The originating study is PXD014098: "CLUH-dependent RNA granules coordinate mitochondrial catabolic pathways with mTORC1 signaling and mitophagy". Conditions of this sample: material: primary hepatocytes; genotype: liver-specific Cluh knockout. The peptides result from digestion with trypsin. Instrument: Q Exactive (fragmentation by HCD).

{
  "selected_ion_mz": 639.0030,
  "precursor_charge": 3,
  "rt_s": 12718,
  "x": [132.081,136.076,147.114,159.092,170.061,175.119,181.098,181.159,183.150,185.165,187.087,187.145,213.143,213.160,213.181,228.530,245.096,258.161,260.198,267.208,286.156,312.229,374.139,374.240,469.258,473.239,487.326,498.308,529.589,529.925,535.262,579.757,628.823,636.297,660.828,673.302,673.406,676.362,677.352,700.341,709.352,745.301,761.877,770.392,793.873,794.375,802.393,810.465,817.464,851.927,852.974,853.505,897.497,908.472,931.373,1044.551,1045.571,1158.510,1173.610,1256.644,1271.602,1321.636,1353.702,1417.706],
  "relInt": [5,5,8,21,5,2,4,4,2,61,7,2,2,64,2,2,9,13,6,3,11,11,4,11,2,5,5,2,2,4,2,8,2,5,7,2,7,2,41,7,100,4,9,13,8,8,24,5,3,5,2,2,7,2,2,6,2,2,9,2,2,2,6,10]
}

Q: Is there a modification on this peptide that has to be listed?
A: Yes. Modification list: oxidation on M6.

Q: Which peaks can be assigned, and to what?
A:
147.114	y1
159.092	imm(W)
185.165	a2
213.160	b2
245.096	internal PM[Oxidation]
258.161	internal VW-28
260.198	y2
286.156	internal VW
312.229	b3
374.139	internal PM[Oxidation]E
374.240	y3
487.326	y4
498.308	b4
535.262	y12(3+)
628.823	y10-64(2+)
660.828	y10(2+)
673.406	y5
677.352	y11-64(2+)
700.341	y11-18(2+)
709.352	y11(2+)
745.301	internal PM[Oxidation]EFSH
770.392	y12-64(2+)
793.873	y12-17(2+)
794.375	y12-17(2+) 13C
802.393	y12(2+)
810.465	y6
851.927	y13(2+)
897.497	y7
908.472	y14(2+)
1173.610	y9
1256.644	y10-64
1353.702	y11-64
1417.706	y11

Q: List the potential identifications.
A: VLVWPM[Oxidation]EFSHWLNLK
Match probability: 99%
Close rivals: none in contention